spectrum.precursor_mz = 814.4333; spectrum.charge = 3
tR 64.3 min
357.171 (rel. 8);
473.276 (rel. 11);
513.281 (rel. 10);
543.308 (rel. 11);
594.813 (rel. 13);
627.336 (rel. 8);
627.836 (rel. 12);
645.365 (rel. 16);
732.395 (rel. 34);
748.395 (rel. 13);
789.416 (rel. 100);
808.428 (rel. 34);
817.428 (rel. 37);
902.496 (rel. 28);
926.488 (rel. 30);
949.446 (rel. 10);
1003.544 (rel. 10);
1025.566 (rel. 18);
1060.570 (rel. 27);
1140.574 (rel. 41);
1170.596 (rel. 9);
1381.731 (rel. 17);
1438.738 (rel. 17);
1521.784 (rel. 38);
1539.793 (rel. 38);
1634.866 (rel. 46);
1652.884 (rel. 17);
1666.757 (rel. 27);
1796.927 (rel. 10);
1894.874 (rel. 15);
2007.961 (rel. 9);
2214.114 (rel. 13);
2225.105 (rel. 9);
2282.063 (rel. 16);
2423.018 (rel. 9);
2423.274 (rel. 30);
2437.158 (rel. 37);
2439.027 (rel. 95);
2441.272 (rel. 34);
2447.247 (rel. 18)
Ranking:
* GIDAKDVNIVDIQGTIGSTAQIGR | near certain
Formula: C103H177N31O37
Theoretical neutral mass: 2440.2922 Da
Precursor mass error: -5.8 ppm
Cleavages seen: 12 of 23
Measured neutral mass: 2440.278 Da
Assigned peaks: 789.416 is y8; 1634.866 is b16-H2O; 1140.574 is b11; 1539.793 is b15; 1521.784 is b15-H2O; 808.428 is precursor-H2O+++; 2441.272 is precursor; 732.395 is y7; 926.488 is b9; 902.496 is y9; 1060.570 is y11; 1025.566 is b10; 1381.731 is b13; 1438.738 is b14; 1652.884 is b16; 645.365 is y6; 594.813 is y12++; 627.836 is b12++ M+1; 473.276 is y4; 513.281 is b10++; 1003.544 is y10; 1796.927 is b18; 1170.596 is y12-H2O; 627.336 is b12++; 357.171 is b4

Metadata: The peptides come from proteins digested with trypsin.